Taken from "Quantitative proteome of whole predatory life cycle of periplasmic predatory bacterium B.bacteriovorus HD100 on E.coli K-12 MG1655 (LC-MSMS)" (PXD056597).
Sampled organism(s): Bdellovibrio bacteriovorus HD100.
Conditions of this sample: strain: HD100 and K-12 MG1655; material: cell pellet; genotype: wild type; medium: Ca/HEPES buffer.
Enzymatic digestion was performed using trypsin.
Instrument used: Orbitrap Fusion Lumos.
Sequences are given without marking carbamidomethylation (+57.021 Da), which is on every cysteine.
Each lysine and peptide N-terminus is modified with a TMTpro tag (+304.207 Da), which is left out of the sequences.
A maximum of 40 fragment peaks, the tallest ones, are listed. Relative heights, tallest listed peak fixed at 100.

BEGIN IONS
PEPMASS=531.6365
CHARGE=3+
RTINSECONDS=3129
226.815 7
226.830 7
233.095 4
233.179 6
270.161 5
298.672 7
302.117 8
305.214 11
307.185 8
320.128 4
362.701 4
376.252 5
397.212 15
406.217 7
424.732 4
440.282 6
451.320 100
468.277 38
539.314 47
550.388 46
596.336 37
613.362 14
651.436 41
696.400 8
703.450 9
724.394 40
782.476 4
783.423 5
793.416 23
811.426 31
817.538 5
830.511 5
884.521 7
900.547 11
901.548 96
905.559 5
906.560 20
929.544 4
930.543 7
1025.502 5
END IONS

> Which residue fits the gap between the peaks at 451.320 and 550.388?
The separation is 99.068, consistent with valine (V) at residue mass 99.068.

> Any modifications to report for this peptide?
No, none.

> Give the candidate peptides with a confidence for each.
YAGQSMTVK
Match confidence: 99%

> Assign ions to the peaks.
451.320 y1, 539.314 b2, 550.388 y2, 651.436 y3, 724.394 b4, 468.277 b1, 596.336 b3, 811.426 b5, 793.416 b5-H2O, 305.214 whole tag, 696.400 a4, 302.117 int SMT-H2O, 440.282 a1, 1025.502 b7-H2O, 782.476 y4, 233.095 int MT, 320.128 int SMT

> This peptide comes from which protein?
Uncharacterized protein (Bd2383, Q6MKK5), residues 86 to 94.